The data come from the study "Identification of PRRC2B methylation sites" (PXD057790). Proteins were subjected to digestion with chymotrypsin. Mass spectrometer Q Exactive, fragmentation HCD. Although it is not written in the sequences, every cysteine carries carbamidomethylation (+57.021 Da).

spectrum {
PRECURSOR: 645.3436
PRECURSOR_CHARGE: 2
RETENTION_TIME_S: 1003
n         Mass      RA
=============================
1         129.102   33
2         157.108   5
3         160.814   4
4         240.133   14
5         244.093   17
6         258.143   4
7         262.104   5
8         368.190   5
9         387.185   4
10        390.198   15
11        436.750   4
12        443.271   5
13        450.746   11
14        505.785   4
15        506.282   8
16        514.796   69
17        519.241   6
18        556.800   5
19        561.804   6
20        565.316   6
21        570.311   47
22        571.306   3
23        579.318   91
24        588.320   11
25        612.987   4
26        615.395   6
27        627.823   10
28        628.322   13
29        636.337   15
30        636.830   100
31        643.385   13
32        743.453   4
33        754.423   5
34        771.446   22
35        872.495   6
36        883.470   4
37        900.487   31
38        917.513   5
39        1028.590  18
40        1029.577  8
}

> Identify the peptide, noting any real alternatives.
RGTKTVQEKEN
Est. probability: 0.99

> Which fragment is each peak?
- 240.133: internal-EK-H2O
- 244.093: y2-H2O
- 258.143: internal-EK
- 262.104: y2
- 387.185: internal-EKE
- 390.198: y3
- 443.271: b4
- 450.746: b8++
- 505.785: b9-H2O++
- 506.282: b9-NH3++
- 514.796: b9++
- 519.241: y4
- 570.311: b10-H2O++
- 579.318: b10++
- 615.395: a6
- 636.337: p-H2O++
- 636.830: p-NH3++
- 643.385: b6
- 743.453: a7
- 754.423: b7-NH3
- 771.446: b7
- 872.495: a8
- 883.470: b8-NH3
- 900.487: b8
- 1028.590: b9